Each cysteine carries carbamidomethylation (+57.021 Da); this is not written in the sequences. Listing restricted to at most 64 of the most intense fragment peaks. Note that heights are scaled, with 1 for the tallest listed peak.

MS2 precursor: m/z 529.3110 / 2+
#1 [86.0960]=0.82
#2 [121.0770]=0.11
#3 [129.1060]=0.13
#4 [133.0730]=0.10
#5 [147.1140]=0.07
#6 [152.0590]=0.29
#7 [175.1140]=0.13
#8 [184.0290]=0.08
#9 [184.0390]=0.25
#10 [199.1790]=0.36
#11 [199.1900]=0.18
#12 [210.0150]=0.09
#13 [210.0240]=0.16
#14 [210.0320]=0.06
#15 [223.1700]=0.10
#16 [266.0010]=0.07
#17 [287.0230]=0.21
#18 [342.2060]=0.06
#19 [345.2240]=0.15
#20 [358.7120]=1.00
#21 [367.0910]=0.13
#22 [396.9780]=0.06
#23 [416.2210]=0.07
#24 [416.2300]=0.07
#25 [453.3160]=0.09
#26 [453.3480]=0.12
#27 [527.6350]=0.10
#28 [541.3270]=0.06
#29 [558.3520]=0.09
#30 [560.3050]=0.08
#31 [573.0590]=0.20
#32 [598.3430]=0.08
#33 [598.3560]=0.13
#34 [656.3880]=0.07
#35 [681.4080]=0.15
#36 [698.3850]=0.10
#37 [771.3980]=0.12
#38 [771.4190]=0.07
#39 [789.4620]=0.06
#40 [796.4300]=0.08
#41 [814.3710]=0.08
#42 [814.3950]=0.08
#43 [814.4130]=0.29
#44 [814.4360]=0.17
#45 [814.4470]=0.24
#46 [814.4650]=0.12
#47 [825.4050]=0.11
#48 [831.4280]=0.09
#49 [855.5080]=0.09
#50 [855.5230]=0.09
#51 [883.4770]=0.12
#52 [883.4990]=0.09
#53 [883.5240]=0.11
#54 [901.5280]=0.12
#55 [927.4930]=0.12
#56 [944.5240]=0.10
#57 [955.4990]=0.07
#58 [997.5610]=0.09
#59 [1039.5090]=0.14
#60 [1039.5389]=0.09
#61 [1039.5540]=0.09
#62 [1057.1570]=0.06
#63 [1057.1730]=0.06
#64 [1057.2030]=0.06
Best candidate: ILDTGGRVAR
Chance of being right: 0.99
Modified residues: none | Chemical formula: C44H80N16O14 | Precursor mass error: +3.3 ppm | Bonds covered: 6 of 9 | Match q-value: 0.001 | Neutral mass: 1056.607 Da
Peak identities: y(3) (345.2240), y(5) (558.3520), y(7)^2+ (358.7120), y(8) (831.4280), y(8)^2+ (416.2210), y(9) (944.5240), b(3) (342.2060), b(9) (883.4990), y(5)-NH3 (541.3270), y(6)-NH3 (598.3430), y(8)-NH3 (814.4130), y(9)-NH3 (927.4930), a(2) (199.1790), a(9) (855.5080), imm(L/I) (86.0960)

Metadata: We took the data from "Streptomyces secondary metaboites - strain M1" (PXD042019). Species: Streptomyces globisporus. Recorded for this sample: strain: M1 (rhizosphere isolate); material: mycelium (intracellular proteins); time: 3 days; extract: tryptic/Lys-C peptides of TCA-precipitated protein. Digestion was done with trypsin. Instrument of acquisition: TripleTOF 5600.